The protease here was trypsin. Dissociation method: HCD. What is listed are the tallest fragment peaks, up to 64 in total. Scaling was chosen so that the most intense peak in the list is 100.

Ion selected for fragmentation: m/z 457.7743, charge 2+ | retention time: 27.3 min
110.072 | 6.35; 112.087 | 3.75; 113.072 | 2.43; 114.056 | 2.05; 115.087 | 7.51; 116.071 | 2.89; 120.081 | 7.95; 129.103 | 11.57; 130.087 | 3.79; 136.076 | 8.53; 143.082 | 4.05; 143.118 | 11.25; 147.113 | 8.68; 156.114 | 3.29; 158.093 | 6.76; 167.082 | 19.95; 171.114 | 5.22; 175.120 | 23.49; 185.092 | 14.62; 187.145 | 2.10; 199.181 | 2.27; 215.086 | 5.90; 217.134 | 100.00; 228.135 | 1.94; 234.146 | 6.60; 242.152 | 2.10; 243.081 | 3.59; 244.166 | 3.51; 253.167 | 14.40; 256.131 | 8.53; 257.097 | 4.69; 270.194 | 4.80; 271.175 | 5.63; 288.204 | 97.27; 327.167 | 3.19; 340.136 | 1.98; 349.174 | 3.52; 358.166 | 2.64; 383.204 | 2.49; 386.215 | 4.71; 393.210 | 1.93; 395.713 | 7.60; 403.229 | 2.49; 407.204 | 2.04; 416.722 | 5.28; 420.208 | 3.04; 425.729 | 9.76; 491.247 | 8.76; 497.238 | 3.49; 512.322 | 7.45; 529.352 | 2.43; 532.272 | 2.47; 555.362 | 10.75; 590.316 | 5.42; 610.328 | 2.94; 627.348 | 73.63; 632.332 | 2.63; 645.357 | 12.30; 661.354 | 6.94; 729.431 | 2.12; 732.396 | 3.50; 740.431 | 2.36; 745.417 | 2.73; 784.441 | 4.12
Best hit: IRIEDIR, tentative; or RIIEDLR, speculative
Assignments (top candidate): [(112.087, "imm R-NH3"), (158.093, "y1-NH3"), (175.120, "y1"), (253.167, "b2-NH3"), (270.194, "b2"), (271.175, "y2-NH3"), (288.204, "y2"), (403.229, "y3"), (512.322, "b4"), (532.272, "y4"), (610.328, "b5-NH3"), (627.348, "b5"), (645.357, "y5"), (740.431, "b6"), (784.441, "y6-NH3")]